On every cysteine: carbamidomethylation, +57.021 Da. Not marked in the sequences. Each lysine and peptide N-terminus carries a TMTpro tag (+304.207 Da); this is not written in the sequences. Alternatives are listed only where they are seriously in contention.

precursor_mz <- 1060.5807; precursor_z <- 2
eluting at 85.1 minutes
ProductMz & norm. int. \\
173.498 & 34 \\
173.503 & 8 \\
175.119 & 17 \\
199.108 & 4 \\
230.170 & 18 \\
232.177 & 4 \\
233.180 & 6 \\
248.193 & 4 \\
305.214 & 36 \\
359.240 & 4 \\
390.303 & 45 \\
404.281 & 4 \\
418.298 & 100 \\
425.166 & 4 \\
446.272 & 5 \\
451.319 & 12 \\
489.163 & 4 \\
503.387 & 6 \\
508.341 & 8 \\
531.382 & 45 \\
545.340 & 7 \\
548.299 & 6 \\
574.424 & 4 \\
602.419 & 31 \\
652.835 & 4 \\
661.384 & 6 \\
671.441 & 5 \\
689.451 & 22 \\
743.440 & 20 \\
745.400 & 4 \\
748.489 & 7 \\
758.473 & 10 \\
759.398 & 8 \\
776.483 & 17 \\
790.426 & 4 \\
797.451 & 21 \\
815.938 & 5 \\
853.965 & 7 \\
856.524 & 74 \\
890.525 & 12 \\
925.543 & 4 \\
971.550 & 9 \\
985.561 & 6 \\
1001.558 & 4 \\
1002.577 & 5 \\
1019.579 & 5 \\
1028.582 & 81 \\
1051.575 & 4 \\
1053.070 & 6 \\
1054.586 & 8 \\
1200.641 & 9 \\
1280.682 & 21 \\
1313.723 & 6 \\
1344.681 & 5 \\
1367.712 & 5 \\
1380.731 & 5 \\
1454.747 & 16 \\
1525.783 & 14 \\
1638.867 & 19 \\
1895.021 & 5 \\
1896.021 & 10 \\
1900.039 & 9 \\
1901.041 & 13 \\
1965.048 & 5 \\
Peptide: IIASSPEM[Oxidation]DLPTVSALR
Certainty: confident, 99%
Not ruled out: nothing close
Modifications: oxidation on M8; Calculated monoisotopic mass: 2119.1519 Da; Mass error: -2.4 ppm; Intensity explained: 73%; Bonds covered: 13 of 16; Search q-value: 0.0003; Observed mass: 2119.147 Da
Matched peaks:
  175.119 y1
  359.240 y3
  446.272 y4
  545.340 y5
  743.440 y7
  856.524 y8
  971.550 y9
  1344.681 y12
  418.298 b1
  531.382 b2
  602.419 b3
  689.451 b4
  776.483 b5
  1002.577 b7
  1054.586 y10-64
  1280.682 y12-64
  1367.712 y13-64
  1454.747 y14-64
  1525.783 y15-64
  1638.867 y16-64
  671.441 b4-18
  758.473 b5-18
  1200.641 b9-64
  1313.723 b10-64
  390.303 a1
  503.387 a2
  574.424 a3
  748.489 a5
  1028.582 prec-64(2+)
  1051.575 prec-18(2+)
  199.108 int PT
  489.163 int PEM[Oxidation]D
  305.214 whole tag

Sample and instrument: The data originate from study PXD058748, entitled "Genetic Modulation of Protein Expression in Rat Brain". The sample was taken from Rattus norvegicus. The sample: material: whole brain. Proteolysis: trypsin. Which instrument and fragmentation? Orbitrap Fusion and HCD.